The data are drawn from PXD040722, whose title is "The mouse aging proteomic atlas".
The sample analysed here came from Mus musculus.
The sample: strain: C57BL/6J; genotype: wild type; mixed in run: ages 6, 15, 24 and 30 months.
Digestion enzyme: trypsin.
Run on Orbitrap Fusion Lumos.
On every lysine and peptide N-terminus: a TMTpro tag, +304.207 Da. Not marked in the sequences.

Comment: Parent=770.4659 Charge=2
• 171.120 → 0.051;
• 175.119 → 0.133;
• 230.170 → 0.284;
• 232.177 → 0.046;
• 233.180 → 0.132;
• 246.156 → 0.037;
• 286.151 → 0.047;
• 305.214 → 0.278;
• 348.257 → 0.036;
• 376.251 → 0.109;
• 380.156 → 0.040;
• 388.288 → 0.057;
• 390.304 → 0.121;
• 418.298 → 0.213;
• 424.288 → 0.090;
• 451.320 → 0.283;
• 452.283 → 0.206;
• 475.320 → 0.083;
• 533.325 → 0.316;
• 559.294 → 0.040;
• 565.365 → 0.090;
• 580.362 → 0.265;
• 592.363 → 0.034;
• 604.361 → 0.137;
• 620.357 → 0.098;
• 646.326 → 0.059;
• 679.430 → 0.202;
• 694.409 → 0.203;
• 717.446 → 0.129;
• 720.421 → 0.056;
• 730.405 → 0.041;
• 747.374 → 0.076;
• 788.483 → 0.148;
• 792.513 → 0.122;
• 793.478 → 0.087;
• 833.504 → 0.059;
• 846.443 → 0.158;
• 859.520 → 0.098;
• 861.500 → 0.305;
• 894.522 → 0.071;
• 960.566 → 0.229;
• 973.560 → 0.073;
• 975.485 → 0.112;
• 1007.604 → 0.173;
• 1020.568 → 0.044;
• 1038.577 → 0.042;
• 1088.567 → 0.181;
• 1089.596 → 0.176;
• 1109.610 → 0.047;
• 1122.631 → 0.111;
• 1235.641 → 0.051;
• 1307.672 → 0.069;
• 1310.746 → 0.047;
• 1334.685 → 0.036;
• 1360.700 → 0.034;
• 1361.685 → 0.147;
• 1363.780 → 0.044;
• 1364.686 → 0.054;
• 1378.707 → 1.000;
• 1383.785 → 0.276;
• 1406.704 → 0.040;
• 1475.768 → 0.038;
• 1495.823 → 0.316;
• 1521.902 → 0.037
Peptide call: IDSQLVEK
Probability correct: 99%
Mods: only the fixed ones
Molecular formula: C56[13C]14H120N12[15N]4O21
Theoretical neutral mass: 1538.9165 Da
Intensity explained: 34%
Bond coverage: 7 of 7
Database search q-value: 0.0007
Source protein: Transcobalamin-2 (Tcn2, O88968)
Taxon: Mus musculus
Residues the ladder does not order: none
Assignments:
• 171.120 → 0.051 (unassigned);
• 175.119 → 0.133 (unassigned);
• 230.170 → 0.284 (unassigned);
• 232.177 → 0.046 (unassigned);
• 233.180 → 0.132 (unassigned);
• 246.156 → 0.037 (unassigned);
• 286.151 → 0.047 (unassigned);
• 305.214 → 0.278 (intact tag);
• 348.257 → 0.036 (unassigned);
• 376.251 → 0.109 (unassigned);
• 380.156 → 0.040 (unassigned);
• 388.288 → 0.057 (unassigned);
• 390.304 → 0.121 (a1);
• 418.298 → 0.213 (b1);
• 424.288 → 0.090 (unassigned);
• 451.320 → 0.283 (y1);
• 452.283 → 0.206 (unassigned);
• 475.320 → 0.083 (unassigned);
• 533.325 → 0.316 (b2);
• 559.294 → 0.040 (unassigned);
• 565.365 → 0.090 (unassigned);
• 580.362 → 0.265 (y2);
• 592.363 → 0.034 (a3);
• 604.361 → 0.137 (unassigned);
• 620.357 → 0.098 (b3);
• 646.326 → 0.059 (unassigned);
• 679.430 → 0.202 (y3);
• 694.409 → 0.203 (unassigned);
• 717.446 → 0.129 (unassigned);
• 720.421 → 0.056 (unassigned);
• 730.405 → 0.041 (b4-H2O);
• 747.374 → 0.076 (unassigned);
• 788.483 → 0.148 (unassigned);
• 792.513 → 0.122 (y4);
• 793.478 → 0.087 (unassigned);
• 833.504 → 0.059 (a5);
• 846.443 → 0.158 (unassigned);
• 859.520 → 0.098 (unassigned);
• 861.500 → 0.305 (b5);
• 894.522 → 0.071 (unassigned);
• 960.566 → 0.229 (b6);
• 973.560 → 0.073 (unassigned);
• 975.485 → 0.112 (unassigned);
• 1007.604 → 0.173 (y6);
• 1020.568 → 0.044 (unassigned);
• 1038.577 → 0.042 (unassigned);
• 1088.567 → 0.181 (unassigned);
• 1089.596 → 0.176 (unassigned);
• 1109.610 → 0.047 (unassigned);
• 1122.631 → 0.111 (y7);
• 1235.641 → 0.051 (unassigned);
• 1307.672 → 0.069 (unassigned);
• 1310.746 → 0.047 (unassigned);
• 1334.685 → 0.036 (unassigned);
• 1360.700 → 0.034 (unassigned);
• 1361.685 → 0.147 (unassigned);
• 1363.780 → 0.044 (unassigned);
• 1364.686 → 0.054 (unassigned);
• 1378.707 → 1.000 (unassigned);
• 1383.785 → 0.276 (unassigned);
• 1406.704 → 0.040 (unassigned);
• 1475.768 → 0.038 (unassigned);
• 1495.823 → 0.316 (unassigned);
• 1521.902 → 0.037 (unassigned)